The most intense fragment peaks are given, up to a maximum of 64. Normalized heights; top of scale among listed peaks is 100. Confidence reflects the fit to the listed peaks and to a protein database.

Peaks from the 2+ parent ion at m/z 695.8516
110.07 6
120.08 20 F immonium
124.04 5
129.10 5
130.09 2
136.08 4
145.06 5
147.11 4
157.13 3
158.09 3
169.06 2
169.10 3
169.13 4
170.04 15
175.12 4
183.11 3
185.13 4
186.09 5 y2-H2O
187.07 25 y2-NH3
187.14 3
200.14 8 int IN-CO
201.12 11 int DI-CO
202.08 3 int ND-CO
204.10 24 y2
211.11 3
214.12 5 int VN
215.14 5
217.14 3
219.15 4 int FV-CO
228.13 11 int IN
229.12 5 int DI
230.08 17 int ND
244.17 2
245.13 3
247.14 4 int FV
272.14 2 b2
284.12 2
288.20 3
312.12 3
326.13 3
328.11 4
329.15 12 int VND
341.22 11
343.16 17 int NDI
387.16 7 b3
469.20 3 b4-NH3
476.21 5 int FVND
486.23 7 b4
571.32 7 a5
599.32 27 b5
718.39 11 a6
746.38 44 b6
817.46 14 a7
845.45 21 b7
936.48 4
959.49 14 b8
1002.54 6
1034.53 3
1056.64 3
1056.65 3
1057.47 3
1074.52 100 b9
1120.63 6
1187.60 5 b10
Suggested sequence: DRDVLFVNDINA
Conf.: 0.99
Modifications: none; Matched intensity: 75%; Measured neutral mass: 1389.689 Da

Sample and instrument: Species listed for the study: Spodoptera frugiperda and Trichoplusia ni. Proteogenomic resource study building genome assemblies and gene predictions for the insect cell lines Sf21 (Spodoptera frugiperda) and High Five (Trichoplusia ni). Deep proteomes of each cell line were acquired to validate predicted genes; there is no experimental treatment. Experimental condition: strain: Sf21; material: cells; extract: tryptic peptides, high pH reversed-phase prefractionated; method: MaxQuant Andromeda peak list, HCD FTMS. Cleavage enzyme: trypsin. Fragment m/z values are singly charged equivalents where a charge could be assigned, and as recorded otherwise.